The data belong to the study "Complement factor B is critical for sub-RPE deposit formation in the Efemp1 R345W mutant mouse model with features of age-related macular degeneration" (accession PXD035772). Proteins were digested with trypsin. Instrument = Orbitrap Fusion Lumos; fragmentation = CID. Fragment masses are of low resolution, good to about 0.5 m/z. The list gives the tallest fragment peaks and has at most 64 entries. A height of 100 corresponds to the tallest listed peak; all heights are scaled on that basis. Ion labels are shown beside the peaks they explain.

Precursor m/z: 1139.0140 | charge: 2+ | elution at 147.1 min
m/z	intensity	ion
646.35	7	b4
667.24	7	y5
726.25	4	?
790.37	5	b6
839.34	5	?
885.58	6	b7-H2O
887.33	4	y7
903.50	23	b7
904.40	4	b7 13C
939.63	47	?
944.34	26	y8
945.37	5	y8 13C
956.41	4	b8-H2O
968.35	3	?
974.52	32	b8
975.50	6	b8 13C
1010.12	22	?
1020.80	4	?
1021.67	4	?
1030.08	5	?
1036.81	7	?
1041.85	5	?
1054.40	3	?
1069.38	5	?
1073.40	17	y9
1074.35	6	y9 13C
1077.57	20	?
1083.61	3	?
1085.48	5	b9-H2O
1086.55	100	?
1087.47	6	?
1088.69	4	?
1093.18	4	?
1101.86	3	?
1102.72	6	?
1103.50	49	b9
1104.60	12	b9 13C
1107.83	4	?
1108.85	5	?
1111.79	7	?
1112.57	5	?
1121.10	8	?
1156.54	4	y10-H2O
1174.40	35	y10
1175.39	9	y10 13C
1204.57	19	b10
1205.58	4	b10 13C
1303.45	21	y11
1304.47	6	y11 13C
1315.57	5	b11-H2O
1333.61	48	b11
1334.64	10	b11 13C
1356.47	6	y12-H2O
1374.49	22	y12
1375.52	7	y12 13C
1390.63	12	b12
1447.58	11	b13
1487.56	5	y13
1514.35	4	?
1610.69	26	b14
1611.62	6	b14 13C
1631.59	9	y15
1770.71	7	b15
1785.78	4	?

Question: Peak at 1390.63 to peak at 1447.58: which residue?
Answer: Taking the difference yields 56.95, in agreement with glycine (G), residue mass 57.02.

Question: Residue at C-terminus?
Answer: S, that is, serine.

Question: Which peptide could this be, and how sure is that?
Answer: {"[TMT6plex]-SSLEGSLAETEGGYC[Carbamidomethyl]C[Carbamidomethyl]QLS": "very strong"}

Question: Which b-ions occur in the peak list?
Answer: b4, b6, b7, b8, b9, b10, b11, b12, b13, b14 and b15.